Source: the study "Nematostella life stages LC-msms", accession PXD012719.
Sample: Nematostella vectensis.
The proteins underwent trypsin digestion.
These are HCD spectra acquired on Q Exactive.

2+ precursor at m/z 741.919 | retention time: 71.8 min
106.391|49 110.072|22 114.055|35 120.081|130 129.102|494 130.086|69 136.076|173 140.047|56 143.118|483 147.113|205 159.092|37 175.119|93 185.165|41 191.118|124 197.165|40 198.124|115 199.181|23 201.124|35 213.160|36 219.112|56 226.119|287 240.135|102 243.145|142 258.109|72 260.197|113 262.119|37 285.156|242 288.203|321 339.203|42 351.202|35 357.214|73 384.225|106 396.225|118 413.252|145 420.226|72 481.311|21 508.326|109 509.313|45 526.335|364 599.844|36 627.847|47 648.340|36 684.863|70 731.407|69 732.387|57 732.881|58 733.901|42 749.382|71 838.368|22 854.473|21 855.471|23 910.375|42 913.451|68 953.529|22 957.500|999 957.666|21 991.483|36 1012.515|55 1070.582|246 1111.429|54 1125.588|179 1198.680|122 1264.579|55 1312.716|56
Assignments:
957.50 → y8
143.12 → a1
526.34 → b4
288.20 → y2
1070.58 → y9
285.16 → b2
413.25 → b3
243.15 → internal-NK
1198.68 → y10
396.23 → b3-NH3
508.33 → b4-H2O
175.12 → y1
731.41 → y6
1312.72 → y11
509.31 → b4-NH3
599.84 → y10++
201.12 → internal-SL
Candidates, best first:
- (+57.02)-INKLPESLQDIR (confidence 0.80)
- none of these (confidence 0.20)
Neutral mass: 1481.823 Da